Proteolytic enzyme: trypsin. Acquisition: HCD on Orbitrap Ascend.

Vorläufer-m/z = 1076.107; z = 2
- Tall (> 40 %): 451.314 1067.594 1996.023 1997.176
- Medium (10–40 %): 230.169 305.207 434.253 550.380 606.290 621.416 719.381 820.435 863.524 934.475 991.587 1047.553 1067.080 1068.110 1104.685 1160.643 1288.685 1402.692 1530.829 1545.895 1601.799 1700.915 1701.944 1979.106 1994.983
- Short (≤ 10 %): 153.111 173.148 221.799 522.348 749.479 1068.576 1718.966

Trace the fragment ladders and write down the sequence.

The 2+ precursor at m/z 1076.107 corresponds to a neutral mass of 2150.199 Da.

From a start of water plus a proton (19.018), the y ions read from the C-terminal end:
y1 451.314: +432.296 = K(+304.21)
y2 550.380: +99.066 = V
y3 621.416: +71.036 = A
y4 749.479: +128.063 = Q
y5 863.524: +114.045 = N
y6 991.587: +128.063 = Q
y7 1104.685: +113.098 = L/I
From the end of the y ladder to the whole peptide (MH+): 1046.52 = residues left unassigned

b series, N-terminal residue first, counted from a proton (1.007):
b1 434.253: +433.246 = E with the terminal +304.21
b3 606.290: +172.037 = a gap, perhaps D + G
b4 719.381: +113.091 = L/I
b5 820.435: +101.054 = T
b6 934.475: +114.040 = N
b7 1047.553: +113.078 = L/I
b8 1160.643: +113.090 = L/I
b9 1288.685: +128.042 = Q

So far the sequence reads [+304.2071]-E[172.037]LTNLLQNQAVK[+304.2071], with masses in place of the unread parts. L stands for leucine or isoleucine, which have the same mass.

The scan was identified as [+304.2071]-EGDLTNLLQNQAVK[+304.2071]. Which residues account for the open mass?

GD accounts for the 172.037 gap (calc. 172.048).
Whole peptide: calculated 2150.219 Da, measured 2150.199.

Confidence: almost certain
Marked peaks: 434.253 b1; 451.314 y1; 550.380 y2; 606.290 b3; 621.416 y3; 719.381 b4; 749.479 y4; 820.435 b5; 863.524 y5; 934.475 b6; 991.587 y6; 1047.553 b7; 1067.594 parent-NH3^2; 1104.685 y7; 1160.643 b8; 1288.685 b9; 1530.829 b11; 1545.895 y11; 1700.915 b13